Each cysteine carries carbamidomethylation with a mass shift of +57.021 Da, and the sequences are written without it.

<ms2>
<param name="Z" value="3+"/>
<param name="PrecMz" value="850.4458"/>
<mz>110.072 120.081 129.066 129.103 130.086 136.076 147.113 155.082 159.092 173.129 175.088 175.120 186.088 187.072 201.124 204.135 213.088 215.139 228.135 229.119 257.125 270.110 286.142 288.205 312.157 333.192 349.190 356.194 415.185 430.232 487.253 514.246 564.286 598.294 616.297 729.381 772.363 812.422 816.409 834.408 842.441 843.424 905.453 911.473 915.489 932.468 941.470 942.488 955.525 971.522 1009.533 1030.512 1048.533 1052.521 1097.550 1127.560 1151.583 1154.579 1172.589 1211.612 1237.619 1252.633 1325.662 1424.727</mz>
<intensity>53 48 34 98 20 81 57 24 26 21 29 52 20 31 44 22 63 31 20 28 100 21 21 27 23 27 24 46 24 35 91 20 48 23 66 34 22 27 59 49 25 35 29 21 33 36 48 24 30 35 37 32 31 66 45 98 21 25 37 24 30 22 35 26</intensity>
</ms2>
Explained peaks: y1 147.113, y2 349.190, y8 971.522, y13 1424.727, y16^2 812.422, b2 129.066, b3 257.125, b4 356.194, y1-18 129.103, y1-17 130.086, y18-17^2 932.468, internal GAG 186.088, imm. H 110.072, imm. W 159.092
Leading candidate: AGQVVTIWAAGAGATHSPPTDLVW(+15.99)K (confidence 0.30)

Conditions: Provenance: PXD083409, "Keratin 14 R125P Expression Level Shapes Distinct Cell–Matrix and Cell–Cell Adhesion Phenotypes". Organism: Homo sapiens. Conditions of this sample: material: integrin adhesion complexes from keratinocytes; time: 72 h culture; extract: DTBP-crosslinked integrin adhesion complex isolation, in-gel trypsin digestion. The digestion used trypsin. The instrument in this experiment was Q Exactive HF.